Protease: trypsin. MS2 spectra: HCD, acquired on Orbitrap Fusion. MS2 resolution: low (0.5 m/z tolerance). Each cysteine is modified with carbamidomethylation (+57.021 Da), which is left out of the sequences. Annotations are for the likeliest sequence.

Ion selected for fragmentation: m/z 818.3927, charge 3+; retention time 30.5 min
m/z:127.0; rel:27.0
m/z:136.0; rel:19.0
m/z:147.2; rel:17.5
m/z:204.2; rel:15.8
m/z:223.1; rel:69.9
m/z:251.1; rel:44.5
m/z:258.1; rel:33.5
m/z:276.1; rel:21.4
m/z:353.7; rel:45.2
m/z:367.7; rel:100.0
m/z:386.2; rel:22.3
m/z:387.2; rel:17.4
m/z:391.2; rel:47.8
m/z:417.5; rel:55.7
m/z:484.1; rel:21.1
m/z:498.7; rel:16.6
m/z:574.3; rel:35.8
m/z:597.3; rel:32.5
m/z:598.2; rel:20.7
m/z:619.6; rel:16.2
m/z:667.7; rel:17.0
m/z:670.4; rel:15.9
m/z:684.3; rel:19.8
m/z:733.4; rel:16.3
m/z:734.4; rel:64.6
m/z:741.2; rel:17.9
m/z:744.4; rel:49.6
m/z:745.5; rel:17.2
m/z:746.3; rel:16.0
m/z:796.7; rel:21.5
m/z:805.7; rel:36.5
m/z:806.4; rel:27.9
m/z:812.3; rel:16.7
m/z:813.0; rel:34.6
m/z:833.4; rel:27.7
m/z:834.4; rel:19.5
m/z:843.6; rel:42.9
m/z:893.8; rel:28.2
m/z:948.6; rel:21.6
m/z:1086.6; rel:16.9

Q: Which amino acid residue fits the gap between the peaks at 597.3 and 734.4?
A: The gap equals 137.1 and corresponds to histidine (H), which has a residue mass of 137.1.

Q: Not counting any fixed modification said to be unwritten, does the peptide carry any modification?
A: Modifications to report: none.

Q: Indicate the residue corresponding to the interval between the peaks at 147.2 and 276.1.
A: Peak-to-peak difference 128.9; matches glutamate (E), residue mass 129.0.

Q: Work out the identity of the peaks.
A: 136.0 = imm. Y | 147.2 = y1 | 223.1 = a2 | 251.1 = b2 | 276.1 = y2 | 367.7 = b6++ | 386.2 = y3-H2O | 417.5 = b7++ | 498.7 = b8++ | 574.3 = y5 | 597.3 = b5 | 619.6 = b10++ or y16+++ | 670.4 = y6-NH3 | 684.3 = b11++ or b18+++ | 734.4 = b6 | 741.2 = b12++ | 744.4 = y7 | 745.5 = y7 isotope | 805.7 = b13++ | 833.4 = b7 | 843.6 = y8 | 1086.6 = y10

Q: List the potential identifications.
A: HIDCAHVYQNENEVGLGLQEK, almost certain, 99%

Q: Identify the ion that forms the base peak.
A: The ion observed at m/z 367.7 is b6++. It represents the first 6 residues (HIDCAH), charge 2+.

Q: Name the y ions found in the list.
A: y1, y2, y5, y7, y8 and y10.

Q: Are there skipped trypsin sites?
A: The peptide contains none.